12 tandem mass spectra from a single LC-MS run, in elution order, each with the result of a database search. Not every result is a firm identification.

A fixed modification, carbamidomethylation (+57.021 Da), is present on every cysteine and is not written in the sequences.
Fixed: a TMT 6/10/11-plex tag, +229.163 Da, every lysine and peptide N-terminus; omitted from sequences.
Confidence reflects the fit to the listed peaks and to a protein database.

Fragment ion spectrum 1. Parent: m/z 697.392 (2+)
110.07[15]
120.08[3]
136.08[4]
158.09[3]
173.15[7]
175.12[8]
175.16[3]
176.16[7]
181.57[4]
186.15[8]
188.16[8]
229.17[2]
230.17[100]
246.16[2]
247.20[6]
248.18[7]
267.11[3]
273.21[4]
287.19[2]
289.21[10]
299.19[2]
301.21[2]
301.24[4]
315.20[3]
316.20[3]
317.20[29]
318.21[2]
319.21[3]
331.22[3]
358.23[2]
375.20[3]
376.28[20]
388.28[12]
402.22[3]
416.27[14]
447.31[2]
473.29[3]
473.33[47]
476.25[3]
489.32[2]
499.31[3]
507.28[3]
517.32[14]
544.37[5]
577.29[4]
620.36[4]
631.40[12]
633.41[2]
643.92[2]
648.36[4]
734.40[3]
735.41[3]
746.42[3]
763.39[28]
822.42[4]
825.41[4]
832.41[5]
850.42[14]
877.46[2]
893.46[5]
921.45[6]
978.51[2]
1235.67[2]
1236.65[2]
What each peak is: 230.17 -> tag ion, 289.21 -> a1, 316.20 -> y4^2, 317.20 -> b1, 376.28 -> y1, 388.28 -> a2, 416.27 -> b2, 473.33 -> y2, 489.32 -> a3, 499.31 -> b3-H2O, 517.32 -> b3, 544.37 -> y3, 620.36 -> a4, 631.40 -> y4, 648.36 -> b4, 746.42 -> y5, 763.39 -> b5, 822.42 -> a6, 832.41 -> b6-H2O, 850.42 -> b6, 877.46 -> y6, 893.46 -> a7, 921.45 -> b7, 978.51 -> y7
Candidates, best first:
#1 SVTMDSAPK, 0.99
Elemental formula: C54[13C]8H106N12[15N]2O19S
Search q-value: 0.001
Order taken from the database: none

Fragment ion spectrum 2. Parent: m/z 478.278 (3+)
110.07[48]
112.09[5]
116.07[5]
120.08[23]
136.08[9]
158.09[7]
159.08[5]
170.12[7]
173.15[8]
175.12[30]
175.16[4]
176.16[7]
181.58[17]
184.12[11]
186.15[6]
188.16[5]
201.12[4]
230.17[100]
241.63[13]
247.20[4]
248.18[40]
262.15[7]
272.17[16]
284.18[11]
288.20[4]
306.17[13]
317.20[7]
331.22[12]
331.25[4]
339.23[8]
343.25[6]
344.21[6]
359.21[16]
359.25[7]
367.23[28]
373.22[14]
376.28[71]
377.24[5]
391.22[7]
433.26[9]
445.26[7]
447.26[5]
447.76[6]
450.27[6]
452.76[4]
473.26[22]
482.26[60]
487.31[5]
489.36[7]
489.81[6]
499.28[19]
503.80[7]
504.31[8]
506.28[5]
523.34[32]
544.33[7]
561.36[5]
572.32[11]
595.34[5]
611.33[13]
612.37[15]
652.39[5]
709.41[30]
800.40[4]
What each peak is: no ion series assigned
Candidates, best first: unknown

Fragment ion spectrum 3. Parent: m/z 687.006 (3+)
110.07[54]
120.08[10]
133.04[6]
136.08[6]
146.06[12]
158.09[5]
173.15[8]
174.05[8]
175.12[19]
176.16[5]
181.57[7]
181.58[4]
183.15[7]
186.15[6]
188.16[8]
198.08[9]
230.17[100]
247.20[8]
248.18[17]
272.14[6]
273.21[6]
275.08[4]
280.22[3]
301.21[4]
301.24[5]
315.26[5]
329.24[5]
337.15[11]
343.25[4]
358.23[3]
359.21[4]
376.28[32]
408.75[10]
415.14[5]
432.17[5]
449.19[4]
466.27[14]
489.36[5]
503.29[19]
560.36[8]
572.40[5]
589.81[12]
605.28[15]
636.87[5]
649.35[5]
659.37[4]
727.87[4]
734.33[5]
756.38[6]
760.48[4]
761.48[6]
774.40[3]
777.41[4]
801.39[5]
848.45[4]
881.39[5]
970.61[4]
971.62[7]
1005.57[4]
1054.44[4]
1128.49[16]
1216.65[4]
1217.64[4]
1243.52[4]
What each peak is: 120.08 -> Imm-F, 133.04 -> Imm-C(cam), 158.09 -> y1-NH3, 175.12 -> y1, 230.17 -> tag ion, 272.14 -> y2-NH3, 408.75 -> b3^2, 432.17 -> y3-NH3, 449.19 -> y3, 466.27 -> b4^2, 589.81 -> b6^2, 605.28 -> y5, 727.87 -> b8^2, 734.33 -> y6, 756.38 -> b9^2, 881.39 -> y7, 1054.44 -> y8-NH3, 1128.49 -> y9, 1243.52 -> y10
Candidates, best first:
#1 KNDDGW[+3.9949]FEGVCNR, 0.90
Elemental formula: C82[13C]8H137N23[15N]2O28S
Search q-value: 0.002
Order taken from the database: K1-D3, G5-W6, C11-N12

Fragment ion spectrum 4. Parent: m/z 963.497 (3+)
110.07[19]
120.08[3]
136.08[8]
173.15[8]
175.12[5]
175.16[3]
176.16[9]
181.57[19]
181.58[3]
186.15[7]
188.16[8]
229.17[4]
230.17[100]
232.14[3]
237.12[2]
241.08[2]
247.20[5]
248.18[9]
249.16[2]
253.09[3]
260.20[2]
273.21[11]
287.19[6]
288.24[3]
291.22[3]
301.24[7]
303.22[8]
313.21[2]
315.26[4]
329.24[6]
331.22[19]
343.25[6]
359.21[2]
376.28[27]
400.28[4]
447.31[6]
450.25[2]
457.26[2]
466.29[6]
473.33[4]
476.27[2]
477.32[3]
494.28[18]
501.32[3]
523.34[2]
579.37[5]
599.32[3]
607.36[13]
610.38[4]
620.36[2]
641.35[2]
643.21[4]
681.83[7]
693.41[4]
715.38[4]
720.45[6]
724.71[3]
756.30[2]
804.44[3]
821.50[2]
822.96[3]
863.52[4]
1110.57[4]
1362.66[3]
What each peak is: 110.07 -> Imm-H, 136.08 -> Imm-Y, 230.17 -> tag ion, 303.22 -> a1, 331.22 -> b1, 376.28 -> y1, 447.31 -> y2, 466.29 -> a2, 476.27 -> b2-H2O, 494.28 -> b2, 579.37 -> a3, 607.36 -> b3, 610.38 -> y3, 681.83 -> b9^2, 693.41 -> y4-CH4SO, 720.45 -> b4, 821.50 -> b5, 863.52 -> y6-CH4SO, 1110.57 -> b7, 1362.66 -> b9
Candidates, best first:
#1 TYILTCEHDVLRDDGIM[+15.9949]YAK as its M+1 isotope, 0.99
Elemental formula: C121[13C]8H205N29[15N]2O39S2
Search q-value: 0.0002
Order taken from the database: C6-E7, H8-D9, V10-M17

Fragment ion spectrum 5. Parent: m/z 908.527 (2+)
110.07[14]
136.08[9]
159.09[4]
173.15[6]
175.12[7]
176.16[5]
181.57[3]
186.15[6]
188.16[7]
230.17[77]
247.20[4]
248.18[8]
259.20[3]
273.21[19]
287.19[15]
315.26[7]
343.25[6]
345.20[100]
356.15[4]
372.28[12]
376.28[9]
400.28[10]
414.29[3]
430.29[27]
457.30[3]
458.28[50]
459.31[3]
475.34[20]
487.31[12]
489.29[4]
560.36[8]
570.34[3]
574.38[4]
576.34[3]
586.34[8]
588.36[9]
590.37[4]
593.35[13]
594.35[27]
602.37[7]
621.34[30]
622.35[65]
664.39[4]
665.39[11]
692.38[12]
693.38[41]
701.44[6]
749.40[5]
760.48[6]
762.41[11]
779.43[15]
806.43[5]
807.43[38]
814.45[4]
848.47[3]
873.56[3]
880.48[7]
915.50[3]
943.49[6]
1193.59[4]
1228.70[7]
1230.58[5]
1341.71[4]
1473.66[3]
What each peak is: 230.17 -> tag ion, 259.20 -> a1, 287.19 -> b1, 372.28 -> a2, 400.28 -> b2, 459.31 -> a3, 475.34 -> y2, 487.31 -> b3, 560.36 -> a4, 570.34 -> b4-H2O, 588.36 -> b4, 590.37 -> y3, 760.48 -> y5, 814.45 -> b6, 873.56 -> y6, 915.50 -> a7, 943.49 -> b7, 1228.70 -> y9, 1341.71 -> b11
Candidates, best first:
#1 GISTPEELGLDKV, 0.99
Elemental formula: C75[13C]8H140N16[15N]2O26
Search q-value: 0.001
Order taken from the database: P5-E6, G9-L10, K12-V13

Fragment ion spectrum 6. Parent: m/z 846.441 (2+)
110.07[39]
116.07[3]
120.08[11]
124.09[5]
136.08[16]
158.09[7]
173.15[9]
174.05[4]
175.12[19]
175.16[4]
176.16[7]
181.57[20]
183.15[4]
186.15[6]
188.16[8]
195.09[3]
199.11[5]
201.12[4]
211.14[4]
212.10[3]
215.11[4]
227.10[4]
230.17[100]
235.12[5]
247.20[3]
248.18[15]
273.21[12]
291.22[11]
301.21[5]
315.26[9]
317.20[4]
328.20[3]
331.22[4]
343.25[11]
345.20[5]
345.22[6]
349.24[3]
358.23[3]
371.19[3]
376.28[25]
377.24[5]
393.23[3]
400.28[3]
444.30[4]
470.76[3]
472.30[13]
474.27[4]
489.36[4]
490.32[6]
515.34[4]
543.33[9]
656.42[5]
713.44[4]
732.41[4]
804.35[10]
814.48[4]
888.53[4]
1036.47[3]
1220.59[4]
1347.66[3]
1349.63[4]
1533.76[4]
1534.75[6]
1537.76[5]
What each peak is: 158.09 -> y1-NH3, 175.12 -> y1, 215.11 -> y2-NH3, 230.17 -> tag ion, 315.26 -> a1, 328.20 -> y3-NH3, 343.25 -> b1, 345.22 -> y3, 371.19 -> internal EALG, 444.30 -> a2, 472.30 -> b2, 474.27 -> y4, 515.34 -> a3, 543.33 -> b3, 656.42 -> b4, 713.44 -> b5, 804.35 -> y6-NH3, 814.48 -> b6, 1036.47 -> y9, 1220.59 -> y11, 1347.66 -> b10, 1349.63 -> y12
Candidates, best first:
#1 LEALGTGW[+31.9898]EELGR, 0.85
Elemental formula: C71[13C]4H119N18[15N]O25
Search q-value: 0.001
Order taken from the database: G7-E9, L11-G12

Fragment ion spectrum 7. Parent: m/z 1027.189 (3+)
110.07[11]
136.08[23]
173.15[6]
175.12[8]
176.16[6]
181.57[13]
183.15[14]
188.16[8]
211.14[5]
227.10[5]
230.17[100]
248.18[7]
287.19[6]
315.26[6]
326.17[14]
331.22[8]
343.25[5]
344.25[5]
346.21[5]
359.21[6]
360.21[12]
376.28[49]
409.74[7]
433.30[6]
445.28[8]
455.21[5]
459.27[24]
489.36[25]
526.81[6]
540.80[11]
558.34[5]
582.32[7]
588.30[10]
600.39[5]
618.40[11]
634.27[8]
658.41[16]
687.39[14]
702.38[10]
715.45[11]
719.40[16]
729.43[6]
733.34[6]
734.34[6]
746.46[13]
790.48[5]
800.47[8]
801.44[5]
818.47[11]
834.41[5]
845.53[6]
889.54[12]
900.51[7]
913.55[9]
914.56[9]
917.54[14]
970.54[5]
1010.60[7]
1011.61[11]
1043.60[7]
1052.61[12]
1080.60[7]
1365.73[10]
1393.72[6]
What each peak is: 136.08 -> Imm-Y, 230.17 -> tag ion, 326.17 -> internal PID, 360.21 -> b4^2, 376.28 -> y1, 409.74 -> b5^2, 455.21 -> internal EPID, 459.27 -> b6^2, 489.36 -> y2, 540.80 -> b7^2, 600.39 -> y3-H2O, 618.40 -> y3, 702.38 -> b4-NH3, 719.40 -> b4, 729.43 -> y4-NH3, 746.46 -> y4, 790.48 -> a5, 801.44 -> b5-NH3, 818.47 -> b5, 845.53 -> y5, 889.54 -> a6, 900.51 -> b6-NH3, 917.54 -> b6, 1052.61 -> a7, 1080.60 -> b7, 1393.72 -> b10-CH4SO
Candidates, best first:
#1 RGFEVVYM[+15.9949]TEPIDEYCVQQ[+0.9840]LK, 0.85
#2 RGFEVVYMTEP[+15.9949]IDEYCVQQ[+0.9840]LK, 0.05
These differ only in where the modification sits.
Elemental formula: C132[13C]8H217N29[15N]2O42S2
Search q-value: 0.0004
Order taken from the database: R1-E4, M8-C16

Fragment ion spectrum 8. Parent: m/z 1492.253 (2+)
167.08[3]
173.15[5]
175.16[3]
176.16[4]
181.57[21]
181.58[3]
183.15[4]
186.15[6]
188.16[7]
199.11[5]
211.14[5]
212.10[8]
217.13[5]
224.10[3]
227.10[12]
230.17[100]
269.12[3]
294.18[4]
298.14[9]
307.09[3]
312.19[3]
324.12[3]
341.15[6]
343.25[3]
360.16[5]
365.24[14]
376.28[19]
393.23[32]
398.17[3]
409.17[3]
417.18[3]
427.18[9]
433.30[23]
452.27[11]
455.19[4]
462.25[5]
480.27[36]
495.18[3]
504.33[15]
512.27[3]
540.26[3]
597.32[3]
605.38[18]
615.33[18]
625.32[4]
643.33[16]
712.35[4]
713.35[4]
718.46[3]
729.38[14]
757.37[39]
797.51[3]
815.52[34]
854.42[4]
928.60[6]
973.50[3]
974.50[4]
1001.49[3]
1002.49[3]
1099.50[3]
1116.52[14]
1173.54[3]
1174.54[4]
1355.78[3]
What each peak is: 183.15 -> internal LP-CO, 199.11 -> internal PE-CO, 211.14 -> internal LP, 212.10 -> internal NP, 227.10 -> internal PE, 230.17 -> tag ion, 269.12 -> internal GPN, 294.18 -> internal PLT-H2O, 298.14 -> internal PEA, 312.19 -> internal PLT, 341.15 -> internal PNE, 360.16 -> internal PFD, 365.24 -> a1, 376.28 -> y1, 393.23 -> b1, 398.17 -> internal GPNE, 417.18 -> internal PFDG, 427.18 -> internal PEAE, 433.30 -> y2, 452.27 -> a2, 455.19 -> internal PNEN, 462.25 -> b2-H2O, 480.27 -> b2, 504.33 -> y3, 540.26 -> internal PEAEL, 605.38 -> y4, 615.33 -> a3, 625.32 -> b3-H2O, 643.33 -> b3, 718.46 -> y5, 729.38 -> a4, 757.37 -> b4, 797.51 -> y6-H2O, 815.52 -> y6, 854.42 -> b5, 928.60 -> y7, 973.50 -> a6, 974.50 -> a6 M+1, 1001.49 -> b6, 1002.49 -> b6 M+1, 1099.50 -> b7-NH3, 1116.52 -> b7, 1173.54 -> b8, 1174.54 -> b8 M+1
Candidates, best first:
#1 YSYNPFDGPNENPEAELPLTAGK as its M+2 isotope, 0.99
Elemental formula: C129[13C]8H203N29[15N]2O43
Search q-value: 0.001
Order taken from the database: P9-E16

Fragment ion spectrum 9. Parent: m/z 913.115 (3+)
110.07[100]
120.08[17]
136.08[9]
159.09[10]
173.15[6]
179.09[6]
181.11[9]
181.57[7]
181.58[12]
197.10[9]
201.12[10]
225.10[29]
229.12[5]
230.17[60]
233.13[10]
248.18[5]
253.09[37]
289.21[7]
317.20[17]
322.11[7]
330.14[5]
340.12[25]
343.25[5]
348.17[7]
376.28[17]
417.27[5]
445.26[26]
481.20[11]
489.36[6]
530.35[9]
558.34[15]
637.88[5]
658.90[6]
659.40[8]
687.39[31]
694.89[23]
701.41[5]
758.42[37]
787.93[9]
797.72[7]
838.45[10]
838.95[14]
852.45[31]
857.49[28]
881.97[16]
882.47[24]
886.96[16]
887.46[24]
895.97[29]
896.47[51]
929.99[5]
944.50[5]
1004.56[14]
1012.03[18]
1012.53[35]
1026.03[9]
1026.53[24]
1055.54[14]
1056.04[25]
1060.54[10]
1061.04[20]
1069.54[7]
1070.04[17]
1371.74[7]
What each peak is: 110.07 -> Imm-H, 120.08 -> Imm-F, 136.08 -> Imm-Y, 159.09 -> Imm-W, 197.10 -> internal SH-CO, 201.12 -> internal DL-CO, 225.10 -> internal SH, 229.12 -> internal DL, 230.17 -> tag ion, 253.09 -> internal HD, 289.21 -> a1, 317.20 -> b1, 322.11 -> internal SHD-H2O, 340.12 -> internal SHD, 417.27 -> a2, 445.26 -> b2, 481.20 -> internal HDLD, 530.35 -> a3, 558.34 -> b3, 659.40 -> a4, 687.39 -> b4, 694.89 -> b10^2, 758.42 -> b5, 787.93 -> b11^2, 852.45 -> b12^2, 857.49 -> b6, 886.96 -> b13-H2O^2, 887.46 -> b13-H2O^2 M+1, 895.97 -> b13^2, 896.47 -> b13^2 M+1, 944.50 -> b14^2, 1004.56 -> b7, 1026.03 -> b15^2, 1060.54 -> b16-H2O^2, 1061.04 -> b16-NH3^2, 1069.54 -> b16^2, 1070.04 -> b16^2 M+1, 1371.74 -> b10-NH3
Candidates, best first:
#1 SQLEAVFLRDWESPYSHDLDT, 0.99
Elemental formula: C120[13C]4H182N29[15N]O40
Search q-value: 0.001
Order taken from the database: L8-D10, H17-T21

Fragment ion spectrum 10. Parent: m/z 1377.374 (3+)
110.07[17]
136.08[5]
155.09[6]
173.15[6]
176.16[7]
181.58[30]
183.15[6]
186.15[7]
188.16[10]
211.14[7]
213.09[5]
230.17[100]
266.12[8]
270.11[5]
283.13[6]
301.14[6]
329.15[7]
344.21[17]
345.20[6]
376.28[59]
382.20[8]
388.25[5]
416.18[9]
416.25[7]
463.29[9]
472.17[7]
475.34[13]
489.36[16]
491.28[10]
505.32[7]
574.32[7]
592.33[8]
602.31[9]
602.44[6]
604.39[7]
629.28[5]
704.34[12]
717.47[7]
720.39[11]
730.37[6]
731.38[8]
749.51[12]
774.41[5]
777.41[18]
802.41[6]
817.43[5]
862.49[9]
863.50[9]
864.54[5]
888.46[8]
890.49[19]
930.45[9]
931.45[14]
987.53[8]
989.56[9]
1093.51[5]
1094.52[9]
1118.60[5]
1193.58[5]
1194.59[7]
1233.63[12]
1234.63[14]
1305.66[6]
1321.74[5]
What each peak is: 110.07 -> Imm-H, 230.17 -> tag ion, 270.11 -> internal PDG, 329.15 -> internal QAE, 344.21 -> b1, 376.28 -> y1, 463.29 -> a2, 472.17 -> internal PDGSD, 475.34 -> y2, 491.28 -> b2, 574.32 -> b3-H2O, 592.33 -> b3, 604.39 -> y3, 717.47 -> y4, 720.39 -> b4, 777.41 -> b5, 862.49 -> a6, 863.50 -> a6 M+1, 864.54 -> y5, 890.49 -> b6, 989.56 -> b7, 1118.60 -> b8, 1233.63 -> b9, 1234.63 -> b9 M+1
Candidates, best first:
#1 NFTQGLVEDAPDGSDASPLVHQAEVAQQEFLEVK as its M+3 isotope, 0.90
Elemental formula: C176[13C]8H286N44[15N]2O61
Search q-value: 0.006
Order taken from the database: A10-E29

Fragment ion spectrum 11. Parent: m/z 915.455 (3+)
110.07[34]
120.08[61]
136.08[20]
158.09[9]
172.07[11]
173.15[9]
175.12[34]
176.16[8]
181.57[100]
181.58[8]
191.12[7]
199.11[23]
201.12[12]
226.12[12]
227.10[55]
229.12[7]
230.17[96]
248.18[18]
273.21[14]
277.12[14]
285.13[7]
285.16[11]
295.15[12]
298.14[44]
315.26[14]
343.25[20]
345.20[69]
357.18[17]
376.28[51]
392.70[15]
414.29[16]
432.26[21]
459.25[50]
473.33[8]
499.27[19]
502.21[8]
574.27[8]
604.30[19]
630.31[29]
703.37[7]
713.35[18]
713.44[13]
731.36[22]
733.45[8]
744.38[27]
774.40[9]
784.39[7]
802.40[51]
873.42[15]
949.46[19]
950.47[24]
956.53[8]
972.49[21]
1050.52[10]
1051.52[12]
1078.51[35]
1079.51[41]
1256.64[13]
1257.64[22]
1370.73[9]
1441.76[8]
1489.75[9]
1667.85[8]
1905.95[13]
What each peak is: 110.07 -> Imm-H, 120.08 -> Imm-F, 158.09 -> y1-NH3, 175.12 -> y1, 230.17 -> tag ion, 285.16 -> internal LGN, 295.15 -> y2-NH3, 298.14 -> internal PEA, 345.20 -> b1, 459.25 -> y3, 499.27 -> b3, 574.27 -> y4, 630.31 -> b4, 703.37 -> a5, 713.35 -> b5-H2O, 731.36 -> b5, 744.38 -> y6, 774.40 -> a6, 784.39 -> b6-H2O, 802.40 -> b6, 873.42 -> y7, 949.46 -> b7, 972.49 -> y8, 1050.52 -> a8, 1051.52 -> a8 M+1, 1078.51 -> b8, 1079.51 -> b8 M+1, 1256.64 -> y11
Candidates, best first:
#1 DPGMTAFEPEALGNLVEGLDFHR, 0.99
Elemental formula: C119[13C]4H187N30[15N]O38S
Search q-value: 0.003
Order taken from the database: P2-G3, P9-L12, G13-L15, G18-L19, F21-H22

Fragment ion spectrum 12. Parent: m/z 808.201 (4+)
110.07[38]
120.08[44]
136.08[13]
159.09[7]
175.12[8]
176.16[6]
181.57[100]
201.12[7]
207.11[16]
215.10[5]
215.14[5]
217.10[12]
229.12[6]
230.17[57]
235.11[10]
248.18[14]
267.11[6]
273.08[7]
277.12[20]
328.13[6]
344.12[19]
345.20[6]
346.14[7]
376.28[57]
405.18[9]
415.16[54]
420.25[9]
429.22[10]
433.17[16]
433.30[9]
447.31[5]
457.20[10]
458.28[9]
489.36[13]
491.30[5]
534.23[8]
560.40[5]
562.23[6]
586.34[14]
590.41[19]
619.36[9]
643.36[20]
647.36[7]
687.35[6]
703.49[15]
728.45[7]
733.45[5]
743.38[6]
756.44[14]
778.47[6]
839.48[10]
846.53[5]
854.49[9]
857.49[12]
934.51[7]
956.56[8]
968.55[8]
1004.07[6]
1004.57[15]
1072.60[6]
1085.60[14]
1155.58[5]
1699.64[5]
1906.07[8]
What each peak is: 110.07 -> Imm-H, 120.08 -> Imm-F, 230.17 -> tag ion, 345.20 -> b1, 376.28 -> y1, 458.28 -> b2, 489.36 -> y2, 586.34 -> b3, 590.41 -> y3, 643.36 -> b4, 647.36 -> b10^2, 703.49 -> y4, 728.45 -> a5, 756.44 -> b5, 839.48 -> b6-H2O, 854.49 -> y13^2, 857.49 -> b6, 956.56 -> b7, 968.55 -> y15^2, 1004.07 -> y16^2, 1004.57 -> y16^2 M+1, 1072.60 -> y17^2, 1085.60 -> b8, 1155.58 -> b19-H2O^2
Candidates, best first:
#1 DLQGLTVEHAIDSFREGETVVLTLK as its M+1 isotope, 0.99
Elemental formula: C138[13C]8H240N34[15N]2O45
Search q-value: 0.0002
Order taken from the database: I11-D12, S13-V21

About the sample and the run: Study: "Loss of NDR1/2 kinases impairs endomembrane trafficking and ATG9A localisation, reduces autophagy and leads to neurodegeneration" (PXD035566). The sample was obtained from Mus musculus. Sample conditions: strain: C57BL/6J background; material: hippocampus; time: postnatal day 20; extract: total proteome (phospho-enrichment flow-through), high-pH reversed-phase fraction; tmt mix: 5 control and 5 Ndr1/2 double knockout hippocampi; fraction: high-pH fraction 4. Digestion of the proteins employed trypsin. Recorded with HCD fragmentation (instrument: Orbitrap Eclipse).